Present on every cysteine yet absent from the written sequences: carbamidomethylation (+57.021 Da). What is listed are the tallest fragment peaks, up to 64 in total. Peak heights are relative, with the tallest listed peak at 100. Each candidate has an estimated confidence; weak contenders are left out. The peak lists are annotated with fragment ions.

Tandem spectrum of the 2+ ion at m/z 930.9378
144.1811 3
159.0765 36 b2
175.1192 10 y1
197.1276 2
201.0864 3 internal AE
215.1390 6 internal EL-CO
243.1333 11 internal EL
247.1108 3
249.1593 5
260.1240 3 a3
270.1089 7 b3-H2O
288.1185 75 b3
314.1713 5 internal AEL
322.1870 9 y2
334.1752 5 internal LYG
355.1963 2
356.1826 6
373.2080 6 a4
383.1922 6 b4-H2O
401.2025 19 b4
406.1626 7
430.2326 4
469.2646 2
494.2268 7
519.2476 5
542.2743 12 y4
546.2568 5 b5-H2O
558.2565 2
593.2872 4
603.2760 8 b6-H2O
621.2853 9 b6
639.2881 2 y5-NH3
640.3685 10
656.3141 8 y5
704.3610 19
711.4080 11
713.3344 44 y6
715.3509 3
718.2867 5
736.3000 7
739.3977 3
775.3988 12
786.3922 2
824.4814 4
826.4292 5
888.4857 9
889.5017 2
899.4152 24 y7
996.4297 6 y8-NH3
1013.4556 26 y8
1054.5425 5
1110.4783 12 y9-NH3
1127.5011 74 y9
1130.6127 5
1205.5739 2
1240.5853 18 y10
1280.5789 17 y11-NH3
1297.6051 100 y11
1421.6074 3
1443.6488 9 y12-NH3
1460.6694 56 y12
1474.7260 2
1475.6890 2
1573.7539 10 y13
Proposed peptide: SAELYGINNWGNGYFR (0.99)
Calculated monoisotopic mass: 1859.8591 Da | Explained intensity: 80% | Bond coverage: 13 of 15 | Source protein: Biosynthetic arginine decarboxylase (speA, A0A1Z3NCA5) | Order not shown by the fragments: S1-A2, G13-Y14
Likely interfering peptide: AGTEMVM(ox)PGDKIEVSVELIAPIAM(ox)EK/3 at m/z 930.80, with 494.23 y4, 704.36 y6, 736.30 b7, 775.40 y7, 888.49 y8, 1130.61 y10

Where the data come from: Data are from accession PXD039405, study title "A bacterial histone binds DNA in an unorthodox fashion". The peptides result from digestion with trypsin. MS/MS fragmentation: HCD.